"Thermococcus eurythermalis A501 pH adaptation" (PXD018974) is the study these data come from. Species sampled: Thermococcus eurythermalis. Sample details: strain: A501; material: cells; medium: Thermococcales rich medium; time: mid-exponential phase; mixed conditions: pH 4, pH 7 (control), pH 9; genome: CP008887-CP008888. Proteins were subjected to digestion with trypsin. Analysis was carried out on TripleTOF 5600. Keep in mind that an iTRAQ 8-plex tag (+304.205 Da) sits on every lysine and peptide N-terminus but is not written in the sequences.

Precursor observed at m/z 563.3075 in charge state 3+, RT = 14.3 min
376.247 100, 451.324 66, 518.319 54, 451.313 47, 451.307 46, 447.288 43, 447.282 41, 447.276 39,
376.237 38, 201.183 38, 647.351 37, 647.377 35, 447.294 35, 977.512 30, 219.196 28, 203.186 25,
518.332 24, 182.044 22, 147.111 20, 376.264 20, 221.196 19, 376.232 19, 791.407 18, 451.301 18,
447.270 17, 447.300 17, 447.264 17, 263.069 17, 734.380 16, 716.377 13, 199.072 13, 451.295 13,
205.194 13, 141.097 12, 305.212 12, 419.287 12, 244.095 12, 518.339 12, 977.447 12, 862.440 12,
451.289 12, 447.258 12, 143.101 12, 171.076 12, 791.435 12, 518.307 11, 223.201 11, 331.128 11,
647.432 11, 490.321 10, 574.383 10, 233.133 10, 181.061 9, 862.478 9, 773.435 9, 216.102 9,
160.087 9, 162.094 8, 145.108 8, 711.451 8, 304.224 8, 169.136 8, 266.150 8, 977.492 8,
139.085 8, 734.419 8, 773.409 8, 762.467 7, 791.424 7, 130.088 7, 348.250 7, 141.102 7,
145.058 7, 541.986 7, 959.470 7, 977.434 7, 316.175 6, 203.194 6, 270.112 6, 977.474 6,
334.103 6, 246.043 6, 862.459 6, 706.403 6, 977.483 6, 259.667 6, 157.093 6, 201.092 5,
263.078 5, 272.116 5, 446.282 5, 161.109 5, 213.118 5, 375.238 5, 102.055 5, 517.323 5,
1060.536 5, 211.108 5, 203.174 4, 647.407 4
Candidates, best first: {"AAAESGADM[Oxidation]IK": 0.99}
Monoisotopic mass: 1686.9072 Da; Error: -3.9 ppm; Explained intensity: 30%; Bond coverage: 9 of 10; Species: Thermococcus eurythermalis; Neutral mass: 1686.901 Da; Stretches of unproven order: M9-I10
Labelled peaks:
m/z 102.055: immonium E
m/z 216.102: internal SGA
m/z 244.095: internal GAD
m/z 305.212: cleaved tag
m/z 331.128: internal SGAD
m/z 334.103: internal ADM[Oxidation]
m/z 348.250: a1
m/z 376.247: b1
m/z 419.287: a2
m/z 447.288: b2
m/z 451.313: y1
m/z 490.321: a3
m/z 518.319: b3
m/z 647.377: b4
m/z 647.432: y3-CH4SO
m/z 706.403: a5
m/z 711.451: y3
m/z 716.377: b5-H2O
m/z 734.380: b5
m/z 762.467: y4-CH4SO
m/z 773.409: b6-H2O
m/z 791.424: b6
m/z 862.459: b7
m/z 959.470: b8-H2O
m/z 977.483: b8
m/z 1060.536: b9-CH4SO